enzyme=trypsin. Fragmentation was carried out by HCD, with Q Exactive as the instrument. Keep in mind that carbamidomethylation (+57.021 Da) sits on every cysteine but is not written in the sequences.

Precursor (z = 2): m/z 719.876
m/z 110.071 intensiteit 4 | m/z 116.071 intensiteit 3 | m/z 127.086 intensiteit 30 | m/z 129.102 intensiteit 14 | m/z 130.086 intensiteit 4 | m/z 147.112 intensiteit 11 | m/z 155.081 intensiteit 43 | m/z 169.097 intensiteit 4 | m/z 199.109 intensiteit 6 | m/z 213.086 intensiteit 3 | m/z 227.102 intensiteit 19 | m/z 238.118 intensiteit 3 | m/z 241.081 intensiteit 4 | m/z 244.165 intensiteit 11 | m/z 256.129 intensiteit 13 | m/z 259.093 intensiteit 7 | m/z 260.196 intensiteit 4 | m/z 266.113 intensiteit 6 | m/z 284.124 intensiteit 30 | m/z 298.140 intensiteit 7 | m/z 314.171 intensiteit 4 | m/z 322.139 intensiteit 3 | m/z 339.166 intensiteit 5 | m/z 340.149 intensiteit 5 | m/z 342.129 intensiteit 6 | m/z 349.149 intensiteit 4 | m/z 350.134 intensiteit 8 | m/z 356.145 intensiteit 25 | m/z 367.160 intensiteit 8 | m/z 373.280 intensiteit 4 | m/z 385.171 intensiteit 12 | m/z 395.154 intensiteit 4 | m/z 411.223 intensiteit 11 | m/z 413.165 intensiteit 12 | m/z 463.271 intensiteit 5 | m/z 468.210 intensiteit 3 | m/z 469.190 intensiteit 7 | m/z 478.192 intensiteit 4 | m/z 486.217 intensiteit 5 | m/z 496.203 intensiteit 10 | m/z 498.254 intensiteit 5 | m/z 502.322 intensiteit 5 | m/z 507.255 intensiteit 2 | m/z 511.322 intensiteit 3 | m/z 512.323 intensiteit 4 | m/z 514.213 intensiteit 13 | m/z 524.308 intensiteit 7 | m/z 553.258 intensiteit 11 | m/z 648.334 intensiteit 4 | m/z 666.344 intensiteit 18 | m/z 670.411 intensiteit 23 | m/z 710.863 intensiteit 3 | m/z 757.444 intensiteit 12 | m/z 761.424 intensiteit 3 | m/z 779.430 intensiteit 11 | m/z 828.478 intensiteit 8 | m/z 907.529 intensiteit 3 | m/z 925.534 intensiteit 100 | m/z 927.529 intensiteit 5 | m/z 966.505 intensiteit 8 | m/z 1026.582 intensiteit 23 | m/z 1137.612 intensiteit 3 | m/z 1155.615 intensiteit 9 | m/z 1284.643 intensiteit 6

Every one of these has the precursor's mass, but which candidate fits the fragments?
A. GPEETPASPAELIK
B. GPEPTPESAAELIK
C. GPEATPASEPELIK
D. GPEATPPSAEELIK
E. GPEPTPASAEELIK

A
Matched b and y ions per candidate: 15 for A, 8 for B, 9 for C, 9 for D and 8 for E.

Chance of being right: 99%
Peaks accounted for:
y9: 925.534
b2: 155.081
b3: 284.124
a2: 127.086
int(PEE): 356.145
y10: 1026.582
y6: 670.411
int(PE): 227.102
y1-H2O: 129.102
a3: 256.129
b5: 514.213
y7: 757.444
b4: 413.165
a4: 385.171
int(PAEL): 411.223
int(PASPAE): 553.258
y1: 147.112
b5-H2O: 496.203
y11: 1155.615
y8: 828.478
int(PAELI): 524.308
int(EE): 259.093
int(PAE): 298.140
b3-H2O: 266.113
int(TP): 199.109
a5: 486.217
y9++: 463.271
y4: 502.322
y1-NH3: 130.086
y2: 260.196
b4-H2O: 395.154
y3: 373.280
int(EE-H2O): 241.081
int(PA): 169.097
int(AEL): 314.171
y11-H2O: 1137.612
precursor-H2O++: 710.863
y9-H2O: 907.529